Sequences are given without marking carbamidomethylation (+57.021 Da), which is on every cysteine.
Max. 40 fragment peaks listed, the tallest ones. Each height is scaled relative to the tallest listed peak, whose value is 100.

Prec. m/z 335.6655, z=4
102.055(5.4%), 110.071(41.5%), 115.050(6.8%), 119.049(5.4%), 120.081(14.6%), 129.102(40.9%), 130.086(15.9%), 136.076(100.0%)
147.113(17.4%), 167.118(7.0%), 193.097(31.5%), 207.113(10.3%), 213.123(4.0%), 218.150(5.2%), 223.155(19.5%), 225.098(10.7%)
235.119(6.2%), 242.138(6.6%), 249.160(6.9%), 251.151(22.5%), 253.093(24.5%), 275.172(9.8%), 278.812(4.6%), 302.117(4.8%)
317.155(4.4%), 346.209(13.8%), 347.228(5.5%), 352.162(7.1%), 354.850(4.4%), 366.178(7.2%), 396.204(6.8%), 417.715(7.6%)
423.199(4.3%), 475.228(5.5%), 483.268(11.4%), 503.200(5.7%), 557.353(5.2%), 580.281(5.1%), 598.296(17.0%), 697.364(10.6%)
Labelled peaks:
- 110.071: imm(H)
- 115.050: b2
- 129.102: y1-H2O
- 130.086: y1-NH3
- 136.076: imm(Y)
- 147.113: y1
- 218.150: y2
- 225.098: internal-DH-CO
- 242.138: y5^2+
- 253.093: internal-DH
- 275.172: y3
- 278.812: y8^3+
- 317.155: y9^3+
- 346.209: y4
- 352.162: internal-DHV
- 354.850: y10^3+
- 366.178: internal-LDH
- 417.715: y8^2+
- 423.199: internal-VN(+0.98)HA
- 475.228: y9^2+
- 483.268: y5
- 598.296: y6
- 697.364: y7
Proposed peptide: GGYLDHVN(+0.98)HAGAK
Chance of being right: 99%
Modifications: deamidation on N8
Precursor mass error: +0.9 ppm
Cleavages seen: 11 of 12
Measured neutral mass: 1338.633 Da
Order not fixed by the main ion series: none

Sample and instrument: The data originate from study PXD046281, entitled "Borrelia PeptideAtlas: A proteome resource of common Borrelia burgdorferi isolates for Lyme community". This one is from Borreliella burgdorferi. Sample details: run type: fraction series; strain: B31-5A4; extract: total proteome, high pH reversed-phase fractionation; fraction: fraction 13.